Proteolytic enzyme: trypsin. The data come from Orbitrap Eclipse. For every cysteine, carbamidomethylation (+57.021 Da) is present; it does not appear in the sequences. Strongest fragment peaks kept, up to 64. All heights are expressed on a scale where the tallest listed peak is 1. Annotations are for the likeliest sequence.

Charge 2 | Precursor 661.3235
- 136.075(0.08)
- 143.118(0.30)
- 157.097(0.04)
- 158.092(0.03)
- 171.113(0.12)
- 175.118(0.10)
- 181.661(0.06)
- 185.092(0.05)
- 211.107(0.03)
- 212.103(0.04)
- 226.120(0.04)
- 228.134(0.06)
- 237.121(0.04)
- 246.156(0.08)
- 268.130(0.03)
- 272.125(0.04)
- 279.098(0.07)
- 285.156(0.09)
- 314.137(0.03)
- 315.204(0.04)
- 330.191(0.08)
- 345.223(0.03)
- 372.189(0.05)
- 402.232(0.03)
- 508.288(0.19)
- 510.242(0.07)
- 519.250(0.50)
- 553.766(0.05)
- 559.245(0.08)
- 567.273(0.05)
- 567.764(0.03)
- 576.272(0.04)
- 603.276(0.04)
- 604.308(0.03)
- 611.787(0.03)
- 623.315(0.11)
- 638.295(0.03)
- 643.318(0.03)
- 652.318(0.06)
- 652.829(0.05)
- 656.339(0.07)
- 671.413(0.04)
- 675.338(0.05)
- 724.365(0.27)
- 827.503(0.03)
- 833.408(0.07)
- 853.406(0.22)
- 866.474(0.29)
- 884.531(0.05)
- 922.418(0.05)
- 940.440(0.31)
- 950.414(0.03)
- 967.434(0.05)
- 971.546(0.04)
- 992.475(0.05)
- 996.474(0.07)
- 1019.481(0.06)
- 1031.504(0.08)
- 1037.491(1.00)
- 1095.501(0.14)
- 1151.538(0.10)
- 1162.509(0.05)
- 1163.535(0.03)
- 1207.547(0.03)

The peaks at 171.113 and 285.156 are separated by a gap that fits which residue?
A residue mass of 114.043, that of asparagine (N), matches the observed gap of 114.043.

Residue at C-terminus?
Arginine [R].

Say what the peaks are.
y1 (175.118), y2 (246.156), y3 (345.223), y4 (508.288), y5 (623.315), y6 (724.365), y7 (853.406), y8 (940.440), y9 (1037.491), y9++ (519.250), y10 (1151.538), y10++ (576.272), b2 (171.113), b3 (285.156), y1-NH3 (158.092), y9-H2O (1019.481), y9-H2O++ (510.242), b3-NH3 (268.130), a2 (143.118), parent-H2O++ (652.318), PS-CO internal (157.097), PS internal (185.092), NP internal (212.103), LN internal (228.134), DY internal (279.098), PSE internal (314.137), imm. Y (136.075)

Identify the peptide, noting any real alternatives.
GLNPSETDYVAR
Chance of being right: 99%
Other contenders: nothing close

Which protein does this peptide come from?
Hypothetical arginine and alanine rich protein (Rv2802c, P71649), residues 78 to 89.